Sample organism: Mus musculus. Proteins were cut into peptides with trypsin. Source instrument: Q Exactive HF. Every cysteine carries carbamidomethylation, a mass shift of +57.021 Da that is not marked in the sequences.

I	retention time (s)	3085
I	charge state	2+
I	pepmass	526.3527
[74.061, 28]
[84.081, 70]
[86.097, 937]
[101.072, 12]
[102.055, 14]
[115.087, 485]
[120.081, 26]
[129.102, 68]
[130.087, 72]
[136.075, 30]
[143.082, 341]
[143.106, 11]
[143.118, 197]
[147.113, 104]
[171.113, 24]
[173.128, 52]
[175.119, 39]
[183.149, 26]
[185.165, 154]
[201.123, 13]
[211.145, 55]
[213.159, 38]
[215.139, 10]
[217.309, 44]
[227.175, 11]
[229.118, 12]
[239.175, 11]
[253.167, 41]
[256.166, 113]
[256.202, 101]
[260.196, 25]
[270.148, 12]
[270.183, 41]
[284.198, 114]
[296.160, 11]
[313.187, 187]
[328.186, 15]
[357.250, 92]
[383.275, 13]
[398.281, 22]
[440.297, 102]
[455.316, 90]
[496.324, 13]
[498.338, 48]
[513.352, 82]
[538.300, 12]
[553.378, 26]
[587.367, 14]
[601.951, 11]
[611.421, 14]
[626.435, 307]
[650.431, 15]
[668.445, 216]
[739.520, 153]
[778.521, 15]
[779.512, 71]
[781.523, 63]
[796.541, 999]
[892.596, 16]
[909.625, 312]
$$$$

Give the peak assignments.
{"147.113": "y1", "260.196": "y2", "357.250": "y3", "513.352": "y4", "626.435": "y5", "739.520": "y6", "796.541": "y7", "909.625": "y8", "455.316": "y8++", "143.082": "b1", "256.166": "b2", "313.187": "b3", "129.102": "y1-H2O", "130.087": "y1-NH3", "496.324": "y4-NH3", "779.512": "y7-NH3", "892.596": "y8-NH3", "115.087": "a1", "143.118": "int. IG-CO", "171.113": "int. IG", "183.149": "int. PL-CO", "211.145": "int. PL", "227.175": "int. LL", "284.198": "int. IGL", "383.275": "int. LLR", "440.297": "int. GLLR", "84.081": "imm. K-NH3", "86.097": "imm. L/I"}

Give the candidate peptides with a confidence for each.
* [Carbamyl]-VIGLLRPLK (confidence 0.90)

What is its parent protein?
Titin (Ttn, A2ASS6), residues 13984 to 13992.